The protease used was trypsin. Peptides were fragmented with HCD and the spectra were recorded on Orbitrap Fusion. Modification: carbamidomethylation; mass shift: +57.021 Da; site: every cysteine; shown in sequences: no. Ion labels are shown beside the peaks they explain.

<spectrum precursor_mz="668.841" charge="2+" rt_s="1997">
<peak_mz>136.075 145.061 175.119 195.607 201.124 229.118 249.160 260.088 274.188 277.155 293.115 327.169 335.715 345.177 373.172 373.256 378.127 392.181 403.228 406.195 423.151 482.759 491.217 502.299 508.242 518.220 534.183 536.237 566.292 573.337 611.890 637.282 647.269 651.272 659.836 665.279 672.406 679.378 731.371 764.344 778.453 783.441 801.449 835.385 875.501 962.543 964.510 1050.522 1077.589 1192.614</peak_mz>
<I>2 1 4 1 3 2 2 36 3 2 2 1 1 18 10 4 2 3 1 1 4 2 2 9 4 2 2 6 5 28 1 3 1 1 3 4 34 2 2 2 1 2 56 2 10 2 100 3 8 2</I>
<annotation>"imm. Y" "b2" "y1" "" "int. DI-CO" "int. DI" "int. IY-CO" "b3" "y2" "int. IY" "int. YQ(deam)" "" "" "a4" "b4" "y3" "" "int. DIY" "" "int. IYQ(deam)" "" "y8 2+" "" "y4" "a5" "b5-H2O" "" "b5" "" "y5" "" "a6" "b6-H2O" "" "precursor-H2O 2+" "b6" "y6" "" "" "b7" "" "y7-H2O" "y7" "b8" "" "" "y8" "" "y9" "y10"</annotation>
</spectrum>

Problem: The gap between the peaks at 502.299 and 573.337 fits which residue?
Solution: A difference of 71.038 is observed; it matches alanine (A), residue mass 71.037.

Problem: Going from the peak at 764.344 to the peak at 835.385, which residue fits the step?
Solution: Spacing 71.041 -> alanine (A), residue mass 71.037.

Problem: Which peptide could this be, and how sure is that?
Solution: SGDIYQ(deam)VAEVVR
Probability correct: 99%